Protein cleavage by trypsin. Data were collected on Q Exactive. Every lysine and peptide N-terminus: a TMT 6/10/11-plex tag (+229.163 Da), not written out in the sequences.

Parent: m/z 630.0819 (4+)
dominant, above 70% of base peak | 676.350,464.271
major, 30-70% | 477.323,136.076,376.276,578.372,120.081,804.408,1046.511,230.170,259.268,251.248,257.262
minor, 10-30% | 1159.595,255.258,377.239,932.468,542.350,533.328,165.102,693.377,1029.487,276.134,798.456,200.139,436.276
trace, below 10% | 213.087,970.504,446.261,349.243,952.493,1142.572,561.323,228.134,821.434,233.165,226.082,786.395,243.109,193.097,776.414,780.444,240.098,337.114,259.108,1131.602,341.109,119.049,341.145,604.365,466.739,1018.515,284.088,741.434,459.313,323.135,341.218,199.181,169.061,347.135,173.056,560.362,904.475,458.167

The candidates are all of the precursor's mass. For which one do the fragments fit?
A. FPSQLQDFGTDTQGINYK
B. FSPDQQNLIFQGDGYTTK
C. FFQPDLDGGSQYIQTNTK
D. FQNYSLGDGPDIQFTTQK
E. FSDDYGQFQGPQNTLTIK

FSPDQQNLIFQGDGYTTK, candidate B.

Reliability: confident, 99%
Ions assigned: b4+ = 676.350, b2+ = 464.271, y2+ = 477.323, imm Y = 136.076, y1+ = 376.276, y3+ = 578.372, imm F = 120.081, b5+ = 804.408, b7+ = 1046.511, whole tag = 230.170, b8+ = 1159.595, b1+ = 377.239, b6+ = 932.468, a3+ = 533.328, b7-NH3+ = 1029.487, internal FQ = 276.134, y5+ = 798.456, internal NL-CO = 200.139, a2+ = 436.276, internal PD = 213.087, y7+ = 970.504, b2-H2O+ = 446.261, a1+ = 349.243, y7-H2O+ = 952.493, b8-NH3+ = 1142.572, b3+ = 561.323, internal NL = 228.134, b5-H2O+ = 786.395, internal QN = 243.109, a5+ = 776.414, y5-H2O+ = 780.444, a8+ = 1131.602, internal PDQ = 341.145, y16-H2O++ = 1018.515, y4+ = 741.434, y2-H2O+ = 459.313, internal NLI = 341.218, internal GD = 173.056, y3-H2O+ = 560.362, a6+ = 904.475